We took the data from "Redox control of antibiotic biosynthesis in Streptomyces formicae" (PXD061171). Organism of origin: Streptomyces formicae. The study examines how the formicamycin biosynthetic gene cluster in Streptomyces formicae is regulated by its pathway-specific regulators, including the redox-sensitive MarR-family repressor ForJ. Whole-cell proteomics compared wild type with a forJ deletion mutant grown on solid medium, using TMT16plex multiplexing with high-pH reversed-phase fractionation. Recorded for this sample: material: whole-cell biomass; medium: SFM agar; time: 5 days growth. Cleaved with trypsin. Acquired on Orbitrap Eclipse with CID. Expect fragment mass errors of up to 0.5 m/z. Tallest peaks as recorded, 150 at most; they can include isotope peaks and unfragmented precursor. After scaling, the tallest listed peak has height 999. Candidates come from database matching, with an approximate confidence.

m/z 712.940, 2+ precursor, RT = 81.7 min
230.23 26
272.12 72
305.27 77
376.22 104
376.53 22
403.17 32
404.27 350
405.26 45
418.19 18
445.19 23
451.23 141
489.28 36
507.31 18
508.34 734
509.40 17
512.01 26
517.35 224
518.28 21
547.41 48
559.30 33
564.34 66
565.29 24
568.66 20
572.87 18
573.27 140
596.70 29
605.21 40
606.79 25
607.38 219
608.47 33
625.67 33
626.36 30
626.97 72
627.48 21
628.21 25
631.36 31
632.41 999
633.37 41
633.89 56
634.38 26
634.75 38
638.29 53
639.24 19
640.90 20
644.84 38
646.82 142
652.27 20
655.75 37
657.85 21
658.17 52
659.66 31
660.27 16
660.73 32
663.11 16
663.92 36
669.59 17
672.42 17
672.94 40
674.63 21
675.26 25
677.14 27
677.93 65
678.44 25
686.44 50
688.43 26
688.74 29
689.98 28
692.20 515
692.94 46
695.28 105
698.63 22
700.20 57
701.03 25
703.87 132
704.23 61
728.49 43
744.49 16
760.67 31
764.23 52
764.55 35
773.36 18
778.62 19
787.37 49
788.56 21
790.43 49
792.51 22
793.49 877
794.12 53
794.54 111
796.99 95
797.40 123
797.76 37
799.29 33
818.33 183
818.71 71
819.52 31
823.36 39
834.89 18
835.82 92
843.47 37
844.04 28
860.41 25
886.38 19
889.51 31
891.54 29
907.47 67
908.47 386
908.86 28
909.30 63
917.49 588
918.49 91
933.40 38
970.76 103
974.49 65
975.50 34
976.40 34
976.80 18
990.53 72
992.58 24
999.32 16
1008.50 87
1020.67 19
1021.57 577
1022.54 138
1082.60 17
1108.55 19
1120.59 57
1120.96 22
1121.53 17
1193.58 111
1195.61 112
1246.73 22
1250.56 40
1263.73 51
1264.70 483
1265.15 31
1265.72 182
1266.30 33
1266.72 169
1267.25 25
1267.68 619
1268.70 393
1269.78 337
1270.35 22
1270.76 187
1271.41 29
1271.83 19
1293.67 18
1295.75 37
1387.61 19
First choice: (+304.21)-VIDWVGK(+304.21), probability 0.99
Chemical formula: C55[13C]14H111N11[15N]4O16
Theoretical neutral mass: 1423.8684 Da
Share of listed intensity explained: 44%
Bonds covered: 6 of 6
Fragment annotation: a1+ at 376.22; b1+ at 404.27; b1+ isotope at 405.26; y1+ at 451.23; a2+ at 489.28; y2+ at 508.34; y2+ isotope at 509.40; b2+ at 517.35; b2+ isotope at 518.28; y3+ at 607.38; y3+ isotope at 608.47; b3+ at 632.41; b3+ isotope at 633.37; prec-H2O++ at 703.87; y4+ at 793.49; b4+ at 818.33; y5+ at 908.47; b5+ at 917.49; b5+ isotope at 918.49; b6+ at 974.49; b6+ isotope at 975.50; y6+ at 1021.57; y6+ isotope at 1022.54